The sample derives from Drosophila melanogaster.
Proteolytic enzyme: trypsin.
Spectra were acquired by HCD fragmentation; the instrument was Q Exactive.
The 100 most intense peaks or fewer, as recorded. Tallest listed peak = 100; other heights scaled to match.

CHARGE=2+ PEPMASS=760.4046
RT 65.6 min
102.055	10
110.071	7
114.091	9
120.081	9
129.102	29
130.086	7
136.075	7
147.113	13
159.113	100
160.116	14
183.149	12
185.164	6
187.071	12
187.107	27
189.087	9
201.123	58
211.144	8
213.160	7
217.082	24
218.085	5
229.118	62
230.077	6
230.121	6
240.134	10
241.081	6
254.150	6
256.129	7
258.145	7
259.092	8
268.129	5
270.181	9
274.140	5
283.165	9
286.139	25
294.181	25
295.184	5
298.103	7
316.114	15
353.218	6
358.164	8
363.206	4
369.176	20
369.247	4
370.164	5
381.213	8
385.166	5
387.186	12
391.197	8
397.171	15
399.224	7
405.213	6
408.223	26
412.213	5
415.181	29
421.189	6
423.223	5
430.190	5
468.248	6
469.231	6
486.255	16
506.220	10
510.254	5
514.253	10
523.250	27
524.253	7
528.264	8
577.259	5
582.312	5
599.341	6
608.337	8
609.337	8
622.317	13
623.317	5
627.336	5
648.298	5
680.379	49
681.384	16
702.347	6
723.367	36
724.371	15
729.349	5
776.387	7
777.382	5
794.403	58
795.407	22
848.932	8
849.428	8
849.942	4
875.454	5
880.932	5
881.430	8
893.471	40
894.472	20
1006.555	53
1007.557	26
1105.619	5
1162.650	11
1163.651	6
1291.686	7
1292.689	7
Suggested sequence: VEEGVLVATVDNFK
ID confidence: secure, 99%
Formula: C68H110N16O23; Intensity explained: 63%; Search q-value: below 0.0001; Species: Drosophila melanogaster; Observed mass: 1518.795 Da
Peak labels:
- 102.055: E immonium
- 120.081: F immonium
- 129.102: y1-H2O
- 130.086: y1-NH3
- 147.113: y1
- 185.164: int(VL-CO)
- 187.071: int(EG)
- 201.123: a2
- 213.160: int(VL)
- 229.118: b2
- 230.077: int(DN)
- 230.121: b2 isotope
- 241.081: int(EE-H2O)
- 259.092: int(EE)
- 268.129: int(EGV-H2O)
- 270.181: int(GVL)
- 286.139: int(EGV)
- 294.181: y2
- 295.184: y2 isotope
- 298.103: int(EEG-H2O)
- 316.114: int(EEG)
- 358.164: b3
- 369.247: int(GVLV)
- 387.186: a4
- 391.197: y3-NH3
- 397.171: b4-H2O
- 399.224: int(EGVL)
- 408.223: y3
- 415.181: b4
- 430.190: int(TVDN)
- 486.255: a5
- 506.220: y4-NH3
- 514.253: b5
- 523.250: y4
- 524.253: y4 isotope
- 599.341: a6
- 622.317: y5
- 623.317: y5 isotope
- 627.336: b6
- 723.367: y6
- 724.371: y6 isotope
- 776.387: y7-H2O
- 794.403: y7
- 795.407: y7 isotope
- 875.454: y8-H2O
- 893.471: y8
- 894.472: y8 isotope
- 1006.555: y9
- 1007.557: y9 isotope
- 1105.619: y10
- 1162.650: y11
- 1163.651: y11 isotope
- 1291.686: y12
- 1292.689: y12 isotope